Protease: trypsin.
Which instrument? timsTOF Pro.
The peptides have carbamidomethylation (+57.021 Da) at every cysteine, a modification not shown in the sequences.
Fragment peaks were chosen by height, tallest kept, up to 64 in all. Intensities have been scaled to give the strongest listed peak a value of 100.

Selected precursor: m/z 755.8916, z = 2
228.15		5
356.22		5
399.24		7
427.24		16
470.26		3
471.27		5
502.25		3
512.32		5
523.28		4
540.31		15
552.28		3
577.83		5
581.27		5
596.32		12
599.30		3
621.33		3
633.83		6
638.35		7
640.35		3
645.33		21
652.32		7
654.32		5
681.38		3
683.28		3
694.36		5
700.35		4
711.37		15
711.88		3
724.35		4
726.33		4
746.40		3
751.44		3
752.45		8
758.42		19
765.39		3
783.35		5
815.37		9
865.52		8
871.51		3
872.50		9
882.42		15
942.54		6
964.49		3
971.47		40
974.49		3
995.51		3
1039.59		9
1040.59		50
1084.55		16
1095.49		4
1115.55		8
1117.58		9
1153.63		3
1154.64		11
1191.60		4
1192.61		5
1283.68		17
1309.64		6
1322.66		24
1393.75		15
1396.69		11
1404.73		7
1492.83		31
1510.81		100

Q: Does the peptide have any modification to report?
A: The answer is no.

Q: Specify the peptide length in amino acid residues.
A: Residue count: 15.

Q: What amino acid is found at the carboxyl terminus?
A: Alanine (A)

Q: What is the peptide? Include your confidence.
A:
1) LNAQIGVDTHAAMVA (confidence 99%)

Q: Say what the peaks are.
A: 599.30 (y6), 700.35 (y7), 815.37 (y8), 971.47 (y10), 1084.55 (y11), 540.31 (b5), 596.32 (b12(2+)), 1322.66 (b13), 711.37 (b14(2+)), 552.28 (b11-NH3(2+)), 512.32 (a5)

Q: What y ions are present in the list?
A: y6, y7, y8, y10 and y11.